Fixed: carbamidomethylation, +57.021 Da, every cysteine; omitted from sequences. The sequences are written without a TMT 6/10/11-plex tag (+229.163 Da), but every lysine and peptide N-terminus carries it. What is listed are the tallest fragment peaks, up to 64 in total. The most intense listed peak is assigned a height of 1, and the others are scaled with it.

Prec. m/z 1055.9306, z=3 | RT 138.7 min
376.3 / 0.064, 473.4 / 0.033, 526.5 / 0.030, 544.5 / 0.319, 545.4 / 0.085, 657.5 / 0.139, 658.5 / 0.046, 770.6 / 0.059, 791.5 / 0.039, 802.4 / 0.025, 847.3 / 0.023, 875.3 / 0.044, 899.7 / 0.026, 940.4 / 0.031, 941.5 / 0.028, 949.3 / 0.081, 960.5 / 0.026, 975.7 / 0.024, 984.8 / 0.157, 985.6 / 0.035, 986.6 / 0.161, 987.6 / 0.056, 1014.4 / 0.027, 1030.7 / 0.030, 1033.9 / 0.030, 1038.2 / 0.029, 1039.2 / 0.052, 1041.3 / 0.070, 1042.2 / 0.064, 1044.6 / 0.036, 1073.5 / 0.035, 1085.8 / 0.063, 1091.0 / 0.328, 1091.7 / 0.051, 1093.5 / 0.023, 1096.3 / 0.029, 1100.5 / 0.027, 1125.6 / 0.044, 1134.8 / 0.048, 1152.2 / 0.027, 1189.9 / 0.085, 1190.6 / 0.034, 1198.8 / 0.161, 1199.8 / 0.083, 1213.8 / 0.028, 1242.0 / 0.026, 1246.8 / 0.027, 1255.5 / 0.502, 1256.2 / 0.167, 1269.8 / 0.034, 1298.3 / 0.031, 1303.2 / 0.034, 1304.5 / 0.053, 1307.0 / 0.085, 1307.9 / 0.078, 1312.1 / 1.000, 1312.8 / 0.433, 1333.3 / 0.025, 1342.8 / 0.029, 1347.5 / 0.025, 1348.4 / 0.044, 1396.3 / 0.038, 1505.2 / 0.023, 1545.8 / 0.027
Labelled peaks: 376.3: y1 | 544.5: y3 | 657.5: y4 | 770.6: y5 | 899.7: y6 | 986.6: y7 | 1085.8: y8 | 1198.8: y9 | 1269.8: y10 | 1100.5: b8 | 1213.8: b9 | 1342.8: b10 | 949.3: b15²⁺ | 984.8: b16²⁺ | 1041.3: b17²⁺ | 1091.0: b18²⁺ | 1255.5: b21²⁺ | 1312.1: b22²⁺ | 526.5: y3-H2O | 1189.9: b20-H2O²⁺ | 545.4: y3 13C | 658.5: y4 13C | 987.6: y7 13C | 1199.8: y9 13C
Peptide: EQALSTLQLEHTSTQALVSELLPAK
Posterior probability: 99%
Other contenders: n/a
PTMs: only the fixed ones | Chemical formula: C134[13C]8H239N33[15N]2O45 | Matched intensity: 65% | Protein match: Nuclear mitotic apparatus protein 1 (NUMA1, Q14980) | Protein positions: 1340-1364 | Protein's organism: Homo sapiens | Observed mass: 3164.770 Da

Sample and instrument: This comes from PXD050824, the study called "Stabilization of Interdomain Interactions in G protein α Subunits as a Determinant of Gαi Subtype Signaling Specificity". The sample derives from Homo sapiens. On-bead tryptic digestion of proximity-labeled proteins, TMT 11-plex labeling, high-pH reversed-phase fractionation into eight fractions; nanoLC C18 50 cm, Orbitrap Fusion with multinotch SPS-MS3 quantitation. The digestion used trypsin. The fragmentation method was CID, and the measurements were made on Orbitrap Fusion. The fragment scans are low resolution (about ±0.5 m/z).